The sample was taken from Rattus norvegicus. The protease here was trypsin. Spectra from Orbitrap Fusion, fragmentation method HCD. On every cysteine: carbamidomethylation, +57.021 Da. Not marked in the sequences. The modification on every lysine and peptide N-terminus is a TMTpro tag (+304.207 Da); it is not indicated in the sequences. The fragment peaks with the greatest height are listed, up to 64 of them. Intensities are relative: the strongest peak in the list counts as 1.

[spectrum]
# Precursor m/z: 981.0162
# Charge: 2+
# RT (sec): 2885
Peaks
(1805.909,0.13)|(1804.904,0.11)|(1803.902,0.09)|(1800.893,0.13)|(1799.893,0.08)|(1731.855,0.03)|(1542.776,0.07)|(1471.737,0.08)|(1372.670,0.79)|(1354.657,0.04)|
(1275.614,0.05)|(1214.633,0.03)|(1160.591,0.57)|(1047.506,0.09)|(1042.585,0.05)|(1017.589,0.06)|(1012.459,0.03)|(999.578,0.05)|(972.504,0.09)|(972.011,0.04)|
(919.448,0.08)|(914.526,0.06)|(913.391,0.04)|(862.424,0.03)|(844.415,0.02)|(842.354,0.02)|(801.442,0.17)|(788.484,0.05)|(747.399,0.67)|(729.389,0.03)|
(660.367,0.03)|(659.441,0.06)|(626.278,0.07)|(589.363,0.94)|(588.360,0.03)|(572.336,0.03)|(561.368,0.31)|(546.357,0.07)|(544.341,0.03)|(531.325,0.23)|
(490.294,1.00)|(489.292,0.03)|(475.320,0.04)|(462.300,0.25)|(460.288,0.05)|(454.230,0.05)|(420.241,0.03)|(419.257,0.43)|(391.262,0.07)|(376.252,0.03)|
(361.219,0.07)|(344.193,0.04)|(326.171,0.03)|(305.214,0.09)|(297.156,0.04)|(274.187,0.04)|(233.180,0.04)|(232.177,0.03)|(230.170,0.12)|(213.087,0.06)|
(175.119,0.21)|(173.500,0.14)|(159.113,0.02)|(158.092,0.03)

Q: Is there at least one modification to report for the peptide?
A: No, nothing to report.

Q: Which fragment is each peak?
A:
| m/z | ion |
|---|---|
| 158.092 | y1-17 |
| 175.119 | y1 |
| 213.087 | internal-PD |
| 274.187 | y2 |
| 305.214 | cleaved tag |
| 326.171 | internal-PDI |
| 344.193 | y3-17 |
| 361.219 | y3 |
| 391.262 | a1 |
| 419.257 | b1 |
| 454.230 | internal-PDIQ |
| 460.288 | y4 |
| 462.300 | a2 |
| 490.294 | b2 |
| 531.325 | y5 |
| 561.368 | a3 |
| 572.336 | b3-17 |
| 589.363 | b3 |
| 626.278 | internal-PDIQGD |
| 660.367 | y6 |
| 729.389 | y7-18 |
| 747.399 | y7 |
| 801.442 | b5 |
| 844.415 | y8-18 |
| 862.424 | y8 |
| 914.526 | b6 |
| 919.448 | y9 |
| 972.011 | parent-18(2+) |
| 972.504 | parent-17(2+) |
| 1042.585 | b7 |
| 1047.506 | y10 |
| 1160.591 | y11 |
| 1214.633 | b9 |
| 1275.614 | y12 |
| 1354.657 | y13-18 |
| 1372.670 | y13 |
| 1471.737 | y14 |
| 1542.776 | y15 |

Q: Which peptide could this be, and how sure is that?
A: NAVPDIQGDSEAVSVR (0.99)